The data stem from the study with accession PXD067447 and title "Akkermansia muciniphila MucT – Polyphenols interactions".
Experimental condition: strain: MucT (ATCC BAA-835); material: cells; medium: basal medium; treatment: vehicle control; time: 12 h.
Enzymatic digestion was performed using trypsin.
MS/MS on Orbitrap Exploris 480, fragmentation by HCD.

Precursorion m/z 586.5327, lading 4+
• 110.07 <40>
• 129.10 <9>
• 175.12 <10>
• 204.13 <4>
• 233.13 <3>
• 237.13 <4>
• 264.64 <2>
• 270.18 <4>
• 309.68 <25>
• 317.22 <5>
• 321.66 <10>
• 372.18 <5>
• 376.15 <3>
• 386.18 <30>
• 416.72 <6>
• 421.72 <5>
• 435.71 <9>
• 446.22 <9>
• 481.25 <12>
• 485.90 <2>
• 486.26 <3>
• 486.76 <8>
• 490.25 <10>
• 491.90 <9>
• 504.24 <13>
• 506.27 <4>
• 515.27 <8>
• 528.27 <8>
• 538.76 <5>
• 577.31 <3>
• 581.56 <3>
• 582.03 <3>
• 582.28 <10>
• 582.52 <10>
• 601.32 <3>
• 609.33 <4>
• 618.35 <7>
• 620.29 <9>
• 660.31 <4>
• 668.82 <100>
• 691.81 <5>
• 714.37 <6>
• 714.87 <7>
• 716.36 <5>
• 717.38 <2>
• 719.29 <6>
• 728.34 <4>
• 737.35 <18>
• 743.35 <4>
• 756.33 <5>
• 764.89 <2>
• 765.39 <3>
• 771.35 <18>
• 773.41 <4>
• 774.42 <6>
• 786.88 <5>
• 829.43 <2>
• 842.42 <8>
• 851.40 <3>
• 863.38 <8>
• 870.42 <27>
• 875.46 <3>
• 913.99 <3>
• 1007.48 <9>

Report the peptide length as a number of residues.
It has 18 residues.

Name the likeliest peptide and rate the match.
RFSHNEVHPYDEVDWTRR
Posterior probability: 0.99
Alternative assignments: none in contention

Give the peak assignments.
y1 at 175.12, y4 at 618.35, y4^2 at 309.68, y6^2 at 416.72, y7^2 at 481.25, y8^2 at 538.76, y9^2 at 620.29, y10^2 at 668.82, y10^3 at 446.22, y11^2 at 737.35, y11^3 at 491.90, y12^2 at 786.88, y13^2 at 851.40, b4 at 528.27, b4^2 at 264.64, b5^2 at 321.66, b6 at 771.35, b6^2 at 386.18, b7 at 870.42, b7^2 at 435.71, b8 at 1007.48, b8^2 at 504.24, b11^2 at 691.81, b12^2 at 756.33, b14^2 at 863.38, y4-17 at 601.32, y10-17^2 at 660.31, y11-18^2 at 728.34, a7 at 842.42, prec-18^4 at 582.03, prec-17^4 at 582.28, VH internal at 237.13, PYD internal at 376.15, PYDEVD internal at 719.29, imm(H) at 110.07, prec-17^4 13C at 582.52

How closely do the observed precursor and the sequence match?
The error is +3.2 ppm, given a calculated m/z of 586.5308.

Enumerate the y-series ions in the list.
y1, y4, y6, y7, y8, y9, y10, y11, y12 and y13.

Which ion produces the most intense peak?
The ion observed at m/z 668.82 is y10^2. It represents the last 10 residues (PYDEVDWTRR), charge 2+.